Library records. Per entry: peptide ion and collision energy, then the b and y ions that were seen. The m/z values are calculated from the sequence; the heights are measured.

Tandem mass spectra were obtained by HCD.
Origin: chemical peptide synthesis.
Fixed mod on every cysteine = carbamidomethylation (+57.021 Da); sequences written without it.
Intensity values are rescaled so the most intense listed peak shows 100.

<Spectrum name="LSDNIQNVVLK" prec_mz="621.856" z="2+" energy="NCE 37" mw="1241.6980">
<peak_list>
  <peak x="147.113" ab="79" ann="y1"/>
  <peak x="201.123" ab="55" ann="b2"/>
  <peak x="260.197" ab="78" ann="y2"/>
  <peak x="316.150" ab="17" ann="b3"/>
  <peak x="359.265" ab="61" ann="y3"/>
  <peak x="430.193" ab="44" ann="b4"/>
  <peak x="458.334" ab="24" ann="y4"/>
  <peak x="543.277" ab="15" ann="b5"/>
  <peak x="572.377" ab="63" ann="y5"/>
  <peak x="700.435" ab="100" ann="y6"/>
  <peak x="785.379" ab="5" ann="b7"/>
  <peak x="813.519" ab="36" ann="y7"/>
  <peak x="927.562" ab="30" ann="y8"/>
  <peak x="1042.589" ab="39" ann="y9"/>
  <peak x="1129.621" ab="39" ann="y10"/>
</peak_list>
</Spectrum>

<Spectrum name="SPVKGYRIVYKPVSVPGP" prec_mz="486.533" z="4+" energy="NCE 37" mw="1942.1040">
<peak_list>
  <peak x="116.071" ab="100" ann="y1"/>
  <peak x="173.092" ab="37" ann="y2"/>
  <peak x="185.092" ab="26" ann="b2"/>
  <peak x="270.145" ab="16" ann="y3"/>
  <peak x="284.160" ab="16" ann="b3"/>
  <peak x="394.724" ab="3" ann="b7^2"/>
  <peak x="412.255" ab="2" ann="b4"/>
  <peak x="463.606" ab="5" ann="b12^3"/>
  <peak x="496.629" ab="3" ann="b13^3"/>
  <peak x="500.801" ab="6" ann="b9^2"/>
  <peak x="582.332" ab="14" ann="b10^2"/>
  <peak x="646.380" ab="15" ann="b11^2"/>
  <peak x="694.906" ab="6" ann="b12^2"/>
  <peak x="744.440" ab="6" ann="b13^2"/>
  <peak x="788.441" ab="3" ann="b7"/>
  <peak x="1000.594" ab="5" ann="b9"/>
  <peak x="1163.657" ab="7" ann="b10"/>
  <peak x="1291.752" ab="5" ann="b11"/>
</peak_list>
</Spectrum>

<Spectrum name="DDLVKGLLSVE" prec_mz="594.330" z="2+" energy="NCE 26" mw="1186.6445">
<peak_list>
  <peak x="148.060" ab="100" ann="y1"/>
  <peak x="231.061" ab="12" ann="b2"/>
  <peak x="247.129" ab="51" ann="y2"/>
  <peak x="334.161" ab="16" ann="y3"/>
  <peak x="344.145" ab="35" ann="b3"/>
  <peak x="427.753" ab="2" ann="b8^2"/>
  <peak x="443.214" ab="18" ann="b4"/>
  <peak x="447.245" ab="8" ann="y4"/>
  <peak x="471.269" ab="10" ann="b9^2"/>
  <peak x="479.303" ab="4" ann="y9^2"/>
  <peak x="520.803" ab="2" ann="b10^2"/>
  <peak x="571.309" ab="2" ann="b5"/>
  <peak x="617.350" ab="3" ann="y6"/>
  <peak x="628.330" ab="3" ann="b6"/>
  <peak x="741.414" ab="20" ann="b7"/>
  <peak x="745.445" ab="28" ann="y7"/>
  <peak x="844.514" ab="21" ann="y8"/>
  <peak x="854.498" ab="33" ann="b8"/>
  <peak x="941.530" ab="58" ann="b9"/>
  <peak x="957.598" ab="6" ann="y9"/>
  <peak x="1040.599" ab="21" ann="b10"/>
</peak_list>
</Spectrum>

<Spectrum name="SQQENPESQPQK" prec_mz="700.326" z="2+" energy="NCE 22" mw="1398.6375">
<peak_list>
  <peak x="147.113" ab="13" ann="y1"/>
  <peak x="216.098" ab="49" ann="b2"/>
  <peak x="275.171" ab="2" ann="y2"/>
  <peak x="344.156" ab="27" ann="b3"/>
  <peak x="372.224" ab="100" ann="y3"/>
  <peak x="407.209" ab="1" ann="y7^2"/>
  <peak x="464.230" ab="1" ann="y8^2"/>
  <peak x="473.199" ab="34" ann="b4"/>
  <peak x="500.283" ab="12" ann="y4"/>
  <peak x="587.242" ab="47" ann="b5"/>
  <peak x="587.315" ab="8" ann="y5"/>
  <peak x="592.781" ab="66" ann="y10^2"/>
  <peak x="656.810" ab="4" ann="y11^2"/>
  <peak x="684.295" ab="2" ann="b6"/>
  <peak x="716.357" ab="4" ann="y6"/>
  <peak x="813.410" ab="99" ann="y7"/>
  <peak x="900.369" ab="6" ann="b8"/>
  <peak x="927.453" ab="46" ann="y8"/>
  <peak x="1028.428" ab="34" ann="b9"/>
  <peak x="1056.496" ab="33" ann="y9"/>
  <peak x="1125.481" ab="1" ann="b10"/>
  <peak x="1184.554" ab="37" ann="y10"/>
  <peak x="1253.539" ab="7" ann="b11"/>
</peak_list>
</Spectrum>

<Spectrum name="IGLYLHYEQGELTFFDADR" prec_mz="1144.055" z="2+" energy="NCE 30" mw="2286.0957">
<peak_list>
  <peak x="175.119" ab="41" ann="y1"/>
  <peak x="284.197" ab="16" ann="b3"/>
  <peak x="361.183" ab="58" ann="y3"/>
  <peak x="447.260" ab="34" ann="b4"/>
  <peak x="476.210" ab="11" ann="y4"/>
  <peak x="623.278" ab="12" ann="y5"/>
  <peak x="697.403" ab="60" ann="b6"/>
  <peak x="770.347" ab="12" ann="y6"/>
  <peak x="860.466" ab="37" ann="b7"/>
  <peak x="864.387" ab="100" ann="y14^2"/>
  <peak x="871.394" ab="27" ann="y7"/>
  <peak x="920.929" ab="28" ann="y15^2"/>
  <peak x="984.479" ab="27" ann="y8"/>
  <peak x="989.509" ab="30" ann="b8"/>
  <peak x="1087.513" ab="22" ann="y18^2"/>
  <peak x="1117.568" ab="9" ann="b9"/>
  <peak x="1170.543" ab="50" ann="y10"/>
  <peak x="1298.601" ab="25" ann="y11"/>
  <peak x="1427.644" ab="61" ann="y12"/>
  <peak x="1590.707" ab="75" ann="y13"/>
  <peak x="1727.766" ab="34" ann="y14"/>
</peak_list>
</Spectrum>

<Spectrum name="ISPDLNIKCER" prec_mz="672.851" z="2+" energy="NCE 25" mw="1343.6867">
<peak_list>
  <peak x="175.119" ab="2" ann="y1"/>
  <peak x="201.123" ab="5" ann="b2"/>
  <peak x="298.176" ab="1" ann="b3"/>
  <peak x="304.162" ab="1" ann="y2"/>
  <peak x="410.211" ab="1" ann="y6^2"/>
  <peak x="413.203" ab="1" ann="b4"/>
  <peak x="464.192" ab="2" ann="y3"/>
  <peak x="466.753" ab="6" ann="y7^2"/>
  <peak x="524.266" ab="1" ann="y8^2"/>
  <peak x="526.287" ab="1" ann="b5"/>
  <peak x="572.793" ab="100" ann="y9^2"/>
  <peak x="592.287" ab="5" ann="y4"/>
  <peak x="616.309" ab="25" ann="y10^2"/>
  <peak x="640.330" ab="2" ann="b6"/>
  <peak x="705.371" ab="3" ann="y5"/>
  <peak x="753.414" ab="1" ann="b7"/>
  <peak x="819.414" ab="5" ann="y6"/>
  <peak x="881.509" ab="1" ann="b8"/>
  <peak x="932.498" ab="3" ann="y7"/>
  <peak x="1047.525" ab="2" ann="y8"/>
  <peak x="1144.578" ab="9" ann="y9"/>
  <peak x="1170.582" ab="1" ann="b10"/>
  <peak x="1231.610" ab="1" ann="y10"/>
</peak_list>
</Spectrum>

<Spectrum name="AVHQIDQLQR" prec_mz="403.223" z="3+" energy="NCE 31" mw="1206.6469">
<peak_list>
  <peak x="171.113" ab="6" ann="b2"/>
  <peak x="175.119" ab="73" ann="y1"/>
  <peak x="303.178" ab="100" ann="y2"/>
  <peak x="308.172" ab="33" ann="b3"/>
  <peak x="332.674" ab="6" ann="b6^2"/>
  <peak x="416.262" ab="88" ann="y3"/>
  <peak x="436.230" ab="62" ann="b4"/>
  <peak x="519.278" ab="4" ann="y8^2"/>
  <peak x="544.320" ab="52" ann="y4"/>
  <peak x="549.314" ab="14" ann="b5"/>
  <peak x="659.347" ab="31" ann="y5"/>
  <peak x="664.341" ab="19" ann="b6"/>
  <peak x="792.400" ab="15" ann="b7"/>
</peak_list>
</Spectrum>